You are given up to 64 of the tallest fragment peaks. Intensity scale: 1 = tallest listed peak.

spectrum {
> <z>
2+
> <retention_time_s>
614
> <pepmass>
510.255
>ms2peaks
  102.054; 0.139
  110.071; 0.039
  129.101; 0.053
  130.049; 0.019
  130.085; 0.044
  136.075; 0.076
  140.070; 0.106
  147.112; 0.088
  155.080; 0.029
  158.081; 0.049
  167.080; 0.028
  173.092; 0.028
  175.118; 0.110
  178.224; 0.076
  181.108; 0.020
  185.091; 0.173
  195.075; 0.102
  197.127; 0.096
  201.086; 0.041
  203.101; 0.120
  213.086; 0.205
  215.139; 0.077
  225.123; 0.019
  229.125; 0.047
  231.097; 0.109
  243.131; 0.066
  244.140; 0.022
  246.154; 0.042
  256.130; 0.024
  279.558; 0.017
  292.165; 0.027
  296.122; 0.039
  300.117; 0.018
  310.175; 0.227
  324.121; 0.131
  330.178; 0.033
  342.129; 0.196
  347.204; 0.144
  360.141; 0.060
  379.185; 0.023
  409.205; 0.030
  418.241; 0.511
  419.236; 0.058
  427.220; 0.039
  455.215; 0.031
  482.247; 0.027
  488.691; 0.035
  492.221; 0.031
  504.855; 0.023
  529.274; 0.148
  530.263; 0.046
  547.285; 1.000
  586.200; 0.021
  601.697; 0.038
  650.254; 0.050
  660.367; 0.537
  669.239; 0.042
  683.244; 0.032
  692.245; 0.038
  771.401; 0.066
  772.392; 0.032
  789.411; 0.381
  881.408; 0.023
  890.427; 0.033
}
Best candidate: ETEIEATAR
Conf.: 99%
Molecular formula: C41H70N12O18 | Calculated monoisotopic mass: 1018.4931 Da | Intensity explained: 64% | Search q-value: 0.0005 | Protein match: Uncharacterized protein (I4F81_001209, A0ACC3BL05) | Position in protein: 88-96 | Measured neutral mass: 1018.495 Da | Residues the ladder does not order: E1-T2
Fragment annotation:
m/z 102.054: a1
m/z 155.080: AT-H2O internal
m/z 173.092: AT internal
m/z 175.118: y1
m/z 201.086: EA internal
m/z 203.101: a2
m/z 213.086: b2-H2O
m/z 231.097: b2
m/z 246.154: y2
m/z 330.178: y3-NH3
m/z 342.129: b3-H2O
m/z 347.204: y3
m/z 360.141: b3
m/z 418.241: y4
m/z 455.215: b4-H2O
m/z 529.274: y5-H2O
m/z 530.263: y5-NH3
m/z 547.285: y5
m/z 660.367: y6
m/z 771.401: y7-H2O
m/z 789.411: y7

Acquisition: Species: Pyropia haitanensis. Recorded for this sample: material: thalli; treatment: desiccation to 5% relative water content. The enzyme used for digestion was trypsin. Spectra were acquired by HCD fragmentation; the instrument was Orbitrap Fusion Lumos.